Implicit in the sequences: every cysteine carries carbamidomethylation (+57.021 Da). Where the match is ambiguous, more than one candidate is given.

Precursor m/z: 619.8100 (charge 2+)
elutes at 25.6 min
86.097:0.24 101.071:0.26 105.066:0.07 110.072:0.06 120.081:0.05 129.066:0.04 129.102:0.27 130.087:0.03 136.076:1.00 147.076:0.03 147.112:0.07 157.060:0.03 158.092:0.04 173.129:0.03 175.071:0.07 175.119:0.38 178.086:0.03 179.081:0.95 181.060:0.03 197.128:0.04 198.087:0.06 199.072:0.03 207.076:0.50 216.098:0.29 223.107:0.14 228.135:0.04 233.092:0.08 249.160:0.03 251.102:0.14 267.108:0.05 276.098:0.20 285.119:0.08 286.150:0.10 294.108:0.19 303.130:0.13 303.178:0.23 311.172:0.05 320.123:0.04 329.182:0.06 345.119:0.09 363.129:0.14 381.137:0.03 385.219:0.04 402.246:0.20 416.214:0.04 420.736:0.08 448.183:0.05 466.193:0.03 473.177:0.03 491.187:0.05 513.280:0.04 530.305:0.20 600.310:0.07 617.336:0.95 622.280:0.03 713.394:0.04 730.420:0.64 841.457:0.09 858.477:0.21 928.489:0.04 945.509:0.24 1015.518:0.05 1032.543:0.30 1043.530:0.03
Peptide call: [Carbamyl]-YSSQLSQVQR (very high)
Calculated mass: 1237.6051 Da
Precursor mass error: +0.3 ppm
Intensity explained: 85%
Cleavages seen: 9 of 9
Source protein: Keratin, type I cuticular Ha3-I (KRT33A, O76009)
Position in protein: 307-316
Taxon: Homo sapiens
Observed mass: 1237.605 Da
Order not shown by the fragments: none
Fragment ions:
* 86.10 = imm. L/I
* 101.07 = imm. Q
* 136.08 = imm. Y
* 147.08 = int SS-CO
* 157.06 = int SS-H2O
* 158.09 = y1-NH3
* 175.07 = int SS
* 175.12 = y1
* 179.08 = a1
* 198.09 = int SQ-H2O
* 207.08 = b1
* 216.10 = int SQ
* 228.14 = int QV
* 276.10 = b2-H2O
* 285.12 = int SSQ-H2O
* 286.15 = y2-NH3
* 294.11 = b2
* 303.13 = int SSQ
* 303.18 = y2
* 311.17 = int SQL-H2O
* 329.18 = int SQL
* 363.13 = b3-H2O
* 381.14 = b3
* 385.22 = y3-NH3
* 402.25 = y3
* 416.21 = int SSQL
* 420.74 = y7-H2O++
* 491.19 = b4-H2O
* 513.28 = y4-NH3
* 530.31 = y4
* 600.31 = y5-NH3
* 617.34 = y5
* 622.28 = b5
* 713.39 = y6-NH3
* 730.42 = y6
* 841.46 = y7-NH3
* 858.48 = y7
* 928.49 = y8-NH3
* 945.51 = y8
* 1015.52 = y9-NH3
* 1032.54 = y9

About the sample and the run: Sample: Homo sapiens. Conditions of this sample: material: lung tissue; clinical group: lung squamous cell carcinoma tumor; method: label-free LC-MS/MS, Q Exactive, basic reversed-phase fractionation; fraction: bRPLC fraction 08. Protease used: trypsin. The experiment used HCD for fragmentation.